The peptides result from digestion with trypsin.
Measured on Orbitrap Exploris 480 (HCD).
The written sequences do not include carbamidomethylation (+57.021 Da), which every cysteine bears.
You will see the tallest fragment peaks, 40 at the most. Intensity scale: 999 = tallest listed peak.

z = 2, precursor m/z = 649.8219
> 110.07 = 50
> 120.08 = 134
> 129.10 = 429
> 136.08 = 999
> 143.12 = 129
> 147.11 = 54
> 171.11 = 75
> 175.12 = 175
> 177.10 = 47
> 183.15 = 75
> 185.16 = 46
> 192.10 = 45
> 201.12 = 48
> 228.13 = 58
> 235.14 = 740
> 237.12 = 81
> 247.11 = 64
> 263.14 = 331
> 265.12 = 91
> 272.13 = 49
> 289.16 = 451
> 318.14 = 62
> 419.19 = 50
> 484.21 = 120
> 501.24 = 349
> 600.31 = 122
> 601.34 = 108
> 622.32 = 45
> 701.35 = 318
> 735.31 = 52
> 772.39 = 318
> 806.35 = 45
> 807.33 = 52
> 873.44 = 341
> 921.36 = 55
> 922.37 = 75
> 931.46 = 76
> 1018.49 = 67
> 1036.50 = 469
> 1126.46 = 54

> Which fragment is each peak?
136.08: immonium Y, 235.14: a2+, 1036.50: y9+, 289.16: y2+, 501.24: y4+, 873.44: y8+, 263.14: b2+, 772.39: y7+, 701.35: y6+, 175.12: y1+, 600.31: y5+, 484.21: y4-NH3+, 265.12: int YT, 237.12: int YT-CO, 1018.49: y9-H2O+, 247.11: int YT-H2O, 272.13: y2-NH3+, 201.12: int TV

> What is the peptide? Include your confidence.
1) YVYTATVPDNR	0.99

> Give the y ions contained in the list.
y1, y2, y4, y5, y6, y7, y8 and y9.

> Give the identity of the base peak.
The signal at m/z 136.08 corresponds to immonium Y, namely the immonium ion of tyrosine.

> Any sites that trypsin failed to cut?
Missed sites: 0.